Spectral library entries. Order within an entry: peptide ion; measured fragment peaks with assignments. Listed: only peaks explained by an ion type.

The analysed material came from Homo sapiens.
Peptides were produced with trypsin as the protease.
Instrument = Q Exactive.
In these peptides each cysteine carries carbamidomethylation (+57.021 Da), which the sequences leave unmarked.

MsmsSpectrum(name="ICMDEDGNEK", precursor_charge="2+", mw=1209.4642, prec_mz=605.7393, ms2=[(129.102,17,"y1-H2O"),(147.112,17,"y1"),(246.127,14,"a2"),(274.122,69,"b2"),(373.172,22,"y3-NH3"),(390.199,19,"y3"),(447.220,154,"y4"),(562.243,64,"y5"),(691.288,178,"y6"),(806.313,572,"y7"),(937.355,1000,"y8"),(1097.382,479,"y9")])
P(correct): 99%